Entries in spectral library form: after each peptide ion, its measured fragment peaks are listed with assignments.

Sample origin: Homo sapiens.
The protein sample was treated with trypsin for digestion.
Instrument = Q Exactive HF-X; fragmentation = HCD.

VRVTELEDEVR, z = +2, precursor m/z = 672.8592
> 101.072 11
> 102.055 16 (E immonium)
> 104.053 43
> 110.071 56
> 112.087 16 (R-NH3 immonium)
> 113.071 12
> 115.088 8
> 120.081 23
> 129.067 9
> 129.102 81
> 129.113 8 (R immonium)
> 130.066 16
> 130.086 16
> 136.076 19
> 143.119 13
> 147.113 35
> 157.109 9 (y1-H2O)
> 157.133 34
> 159.091 13
> 161.074 9
> 168.149 12
> 168.166 12
> 171.112 13
> 173.129 14
> 175.119 70 (y1)
> 183.114 7
> 185.128 29
> 185.165 28
> 198.103 9
> 201.124 23
> 209.104 9
> 212.140 10
> 220.549 22
> 230.115 8
> 234.145 7
> 239.151 27 (b2-NH3)
> 248.161 11
> 255.145 100
> 256.177 13 (b2)
> 258.776 9
> 267.110 12
> 270.145 13
> 272.171 44
> 274.187 60 (y2)
> 284.170 8 (b5-H2O++)
> 288.155 16
> 300.639 8
> 345.178 9
> 368.227 8
> 381.218 8
> 383.230 13
> 403.229 30 (y3)
> 419.099 10
> 442.225 8
> 471.797 13
> 478.267 7
> 485.284 7
> 491.759 11
> 492.273 12
> 507.226 7
> 518.256 10 (y4)
> 519.257 11
> 535.792 11
> 540.785 8
> 568.800 11
> 587.292 8
> 592.275 16
> 625.959 9
> 628.377 38
> 650.846 8
> 651.339 9
> 654.291 9
> 654.401 14
> 655.380 12
> 656.329 8
> 663.399 10
> 663.881 27
> 664.372 19
> 666.322 16
> 667.865 9
> 698.384 12
> 727.376 9
> 760.392 13 (y6)
> 777.410 14
> 780.332 18
> 827.459 11 (b7)
> 829.409 8
> 850.897 9
> 851.379 17
> 866.428 10
> 869.428 8
> 916.464 10
> 942.475 43 (b8)
> 958.465 8
> 990.476 11 (y8)
> 1034.900 8
> 1043.557 8
> 1071.528 39 (b9)
> 1089.547 16 (y9)
> 1170.593 12 (b10)
Match probability: 0.99

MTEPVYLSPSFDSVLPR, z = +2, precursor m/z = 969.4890
> 136.076 28 (Y immonium)
> 141.102 4
> 147.112 6
> 155.081 8
> 156.525 5
> 156.853 5
> 157.133 6
> 159.091 5
> 160.078 4
> 169.133 44 (internal-PV-CO)
> 172.071 5
> 173.127 6 (internal-LS-CO)
> 175.119 20 (y1)
> 175.863 4
> 185.128 7
> 186.124 20
> 197.129 47 (internal-PV)
> 198.549 5
> 201.123 5 (internal-LS)
> 205.100 9 (a2)
> 209.092 5 (internal-EP-H2O)
> 211.142 4 (internal-LP)
> 213.086 5
> 214.117 14
> 215.085 30 (b2-H2O)
> 220.388 7
> 220.412 6
> 226.119 6
> 227.103 8 (internal-EP)
> 228.132 4
> 233.094 11 (b2)
> 249.160 4 (internal-YL-CO)
> 254.148 6
> 259.197 4
> 271.138 4
> 272.171 22 (y2)
> 277.153 5 (internal-YL)
> 280.162 5
> 300.823 4
> 328.149 5 (internal-TEP)
> 344.127 22 (b3-H2O)
> 352.842 5
> 352.924 4
> 360.146 4
> 360.191 48 (internal-PVY)
> 362.135 10 (b3)
> 369.176 11
> 381.176 7
> 385.253 9 (y3)
> 399.197 7
> 443.226 8
> 445.280 8
> 459.192 7 (b4)
> 471.218 8
> 473.273 14 (internal-PVYL)
> 486.238 4
> 489.230 5 (internal-EPVY)
> 494.262 6
> 512.280 7
> 530.259 5 (a5)
> 550.238 5
> 558.255 9 (b5)
> 560.303 12 (internal-PVYLS)
> 571.361 25 (y5)
> 586.332 19
> 626.133 5
> 664.327 5
> 686.374 7 (y6)
> 714.380 10
> 721.317 6 (b6)
> 744.383 9
> 776.399 6
> 788.911 12 (y14++)
> 794.145 5
> 813.456 5
> 816.391 6 (b7-H2O)
> 834.399 4 (b7)
> 920.471 6 (y8)
> 941.512 6
> 1017.537 96 (y9)
> 1019.523 10
> 1104.569 100 (y10)
> 1106.552 11
> 1129.551 4
> 1199.633 5 (y11-H2O)
> 1217.650 54 (y11)
> 1219.635 8
> 1327.672 7
> 1380.714 46 (y12)
> 1382.699 7
> 1411.735 5
> 1423.756 9
> 1426.723 4
> 1479.744 6
> 1486.762 5
> 1487.762 6
> 1576.844 25 (y14)
> 1577.815 18
> 1857.532 11
> 1858.145 14
Match probability: 0.99